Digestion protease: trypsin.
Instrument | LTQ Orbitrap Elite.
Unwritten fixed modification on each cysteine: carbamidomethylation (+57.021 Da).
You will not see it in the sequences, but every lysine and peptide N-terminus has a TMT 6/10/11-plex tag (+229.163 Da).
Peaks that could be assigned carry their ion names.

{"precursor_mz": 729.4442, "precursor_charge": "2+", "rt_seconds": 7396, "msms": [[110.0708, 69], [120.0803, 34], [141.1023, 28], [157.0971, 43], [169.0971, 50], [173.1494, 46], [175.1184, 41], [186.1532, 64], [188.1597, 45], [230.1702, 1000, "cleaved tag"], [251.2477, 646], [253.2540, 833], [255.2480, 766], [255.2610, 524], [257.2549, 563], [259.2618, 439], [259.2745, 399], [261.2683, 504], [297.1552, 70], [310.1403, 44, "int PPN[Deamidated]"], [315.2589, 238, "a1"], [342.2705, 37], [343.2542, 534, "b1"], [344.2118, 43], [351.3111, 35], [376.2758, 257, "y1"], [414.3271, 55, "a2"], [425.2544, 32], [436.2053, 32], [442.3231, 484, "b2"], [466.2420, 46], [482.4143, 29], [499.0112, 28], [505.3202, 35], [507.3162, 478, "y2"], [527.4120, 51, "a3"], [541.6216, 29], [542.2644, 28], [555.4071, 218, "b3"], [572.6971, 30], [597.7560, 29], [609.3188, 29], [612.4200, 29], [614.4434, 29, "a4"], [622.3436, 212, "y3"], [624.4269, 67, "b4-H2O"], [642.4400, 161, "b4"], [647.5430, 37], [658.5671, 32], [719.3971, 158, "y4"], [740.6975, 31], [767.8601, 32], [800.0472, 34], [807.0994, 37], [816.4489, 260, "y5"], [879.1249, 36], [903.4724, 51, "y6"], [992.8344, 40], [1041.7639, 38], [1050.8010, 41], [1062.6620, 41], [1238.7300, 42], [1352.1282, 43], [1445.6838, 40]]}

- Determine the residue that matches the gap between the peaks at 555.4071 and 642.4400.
  Measured gap 87.0329 versus residue mass 87.0320: a match to serine (S).

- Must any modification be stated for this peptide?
  Yes. What should be reported: deamidation on N7.

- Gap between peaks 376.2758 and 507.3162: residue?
  Gap 131.0404: methionine (M), residue mass 131.0405.

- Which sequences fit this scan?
  IVISPPN[Deamidated]MK
Confidence in the match: 0.99

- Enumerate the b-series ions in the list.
  b1, b2, b3 and b4.

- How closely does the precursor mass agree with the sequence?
  The m/z calculates to 729.4437, so the error is +0.6 ppm.

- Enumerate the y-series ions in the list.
  y1, y2, y3, y4, y5 and y6.